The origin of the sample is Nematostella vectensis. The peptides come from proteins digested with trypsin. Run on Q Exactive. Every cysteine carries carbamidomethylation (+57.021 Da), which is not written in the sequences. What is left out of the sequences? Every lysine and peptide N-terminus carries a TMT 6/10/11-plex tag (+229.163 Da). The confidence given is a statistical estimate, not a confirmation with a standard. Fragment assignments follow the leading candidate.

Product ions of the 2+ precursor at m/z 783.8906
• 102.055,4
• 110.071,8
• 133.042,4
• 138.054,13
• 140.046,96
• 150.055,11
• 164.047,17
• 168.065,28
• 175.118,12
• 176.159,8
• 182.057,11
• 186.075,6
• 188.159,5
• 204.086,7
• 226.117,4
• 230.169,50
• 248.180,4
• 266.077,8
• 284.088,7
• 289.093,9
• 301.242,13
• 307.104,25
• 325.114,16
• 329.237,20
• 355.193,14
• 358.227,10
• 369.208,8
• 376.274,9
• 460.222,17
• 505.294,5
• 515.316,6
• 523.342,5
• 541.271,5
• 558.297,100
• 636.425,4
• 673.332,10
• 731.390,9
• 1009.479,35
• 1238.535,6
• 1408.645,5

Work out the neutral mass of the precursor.
The neutral mass is 1565.767 Da, from (m/z − 1.00728) × 2.

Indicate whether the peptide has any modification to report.
Negative.

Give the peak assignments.
175.118 y1 | 558.297 y6 | 1238.535 y11 | 329.237 b1 | 515.316 b2 | 731.390 b4 | 1009.479 b6 | 541.271 y6-NH3 | 301.242 a1 | 226.117 internal-PGA | 102.055 Imm-E | 230.169 whole tag

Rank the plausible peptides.
VWSEYDPGATGR
Estimated confidence: 99%

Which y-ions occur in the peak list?
y1, y6 and y11.

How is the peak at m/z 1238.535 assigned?
The signal at m/z 1238.535 is annotated y11: the last 11 residues (WSEYDPGATGR), charge 1+.

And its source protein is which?
Cacna1a (A0A6M5K8W8), residues 1417 to 1428.

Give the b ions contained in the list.
b1, b2, b4 and b6.